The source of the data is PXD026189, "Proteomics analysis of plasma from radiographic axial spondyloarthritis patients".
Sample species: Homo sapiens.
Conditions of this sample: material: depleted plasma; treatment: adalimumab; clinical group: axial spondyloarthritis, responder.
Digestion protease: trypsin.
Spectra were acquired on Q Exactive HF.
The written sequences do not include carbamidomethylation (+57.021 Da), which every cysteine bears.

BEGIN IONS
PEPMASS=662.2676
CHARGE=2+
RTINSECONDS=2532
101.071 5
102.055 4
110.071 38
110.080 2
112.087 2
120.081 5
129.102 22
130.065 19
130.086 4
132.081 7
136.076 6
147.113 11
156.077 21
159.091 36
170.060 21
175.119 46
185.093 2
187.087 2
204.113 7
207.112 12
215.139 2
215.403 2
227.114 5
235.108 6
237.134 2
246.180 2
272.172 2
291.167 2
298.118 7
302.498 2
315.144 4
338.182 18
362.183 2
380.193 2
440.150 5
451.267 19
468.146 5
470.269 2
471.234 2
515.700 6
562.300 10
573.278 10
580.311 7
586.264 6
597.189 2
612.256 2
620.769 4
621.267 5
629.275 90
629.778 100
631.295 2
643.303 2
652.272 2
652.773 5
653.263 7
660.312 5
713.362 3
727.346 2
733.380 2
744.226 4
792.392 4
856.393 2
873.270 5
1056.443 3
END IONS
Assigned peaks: {"101.071": "imm Q", "102.055": "imm E", "112.087": "imm R-NH3", "136.076": "imm Y", "159.091": "imm W", "175.119": "y1", "298.118": "b2-NH3", "315.144": "b2", "338.182": "y2", "440.150": "a3", "451.267": "y3", "468.146": "b3", "562.300": "y4-H2O", "580.311": "y4", "597.189": "b4", "653.263": "precursor-H2O^2", "727.346": "y5", "744.226": "b5", "792.392": "y6-CH4SO", "856.393": "y6", "873.270": "b6"}
Shortlist: {"WQEEM(ox)ELYR + an aluminium ion in place of three protons (+23.958 Da) (site open)": "high"}
Source protein: Apolipoprotein A-I (APOA1, P02647)
Protein positions: 132-140
Taxon: Homo sapiens
Observed mass: 1322.521 Da